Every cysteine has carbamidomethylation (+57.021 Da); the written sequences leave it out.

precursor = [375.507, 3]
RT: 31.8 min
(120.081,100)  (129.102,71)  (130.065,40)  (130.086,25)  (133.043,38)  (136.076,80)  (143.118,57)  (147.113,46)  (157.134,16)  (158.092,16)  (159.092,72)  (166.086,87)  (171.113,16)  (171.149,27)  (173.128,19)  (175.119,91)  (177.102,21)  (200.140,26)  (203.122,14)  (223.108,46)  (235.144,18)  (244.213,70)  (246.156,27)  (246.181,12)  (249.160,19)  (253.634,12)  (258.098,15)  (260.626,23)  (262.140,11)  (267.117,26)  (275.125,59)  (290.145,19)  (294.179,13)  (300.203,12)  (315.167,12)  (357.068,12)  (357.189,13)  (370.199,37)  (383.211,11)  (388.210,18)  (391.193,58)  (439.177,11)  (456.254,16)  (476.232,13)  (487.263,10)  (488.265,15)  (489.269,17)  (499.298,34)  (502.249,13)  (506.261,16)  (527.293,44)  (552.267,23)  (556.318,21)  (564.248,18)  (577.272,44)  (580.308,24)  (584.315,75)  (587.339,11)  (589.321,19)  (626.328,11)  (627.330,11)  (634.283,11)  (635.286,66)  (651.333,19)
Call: HHLCWTDR
Certainty: 99%
Other contenders: nothing close
PTMs: only the fixed ones; Explained intensity: 23%; Bonds covered: 6 of 7; Observed mass: 1123.499 Da; Residues whose order the peaks leave open: none
Peak annotations: 133.043 [imm(C(cam))], 158.092 [y1-17], 159.092 [imm(W)], 175.119 [y1], 275.125 [b2], 290.145 [y2], 370.199 [b3-18], 388.210 [b3], 391.193 [y3], 577.272 [y4]

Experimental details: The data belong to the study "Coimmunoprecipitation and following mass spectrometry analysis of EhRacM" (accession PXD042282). In terms of species, the sample is from Entamoeba histolytica HM-1:IMSS. Recorded for this sample: strain: HM-1:IMSS; material: trophozoites; genotype: empty vector (pEhEx-HA mock); treatment: DSP crosslinking; medium: BIS medium; extract: anti-HA co-immunoprecipitation eluate. Protease for the digest: trypsin. Which instrument? Orbitrap Fusion Lumos.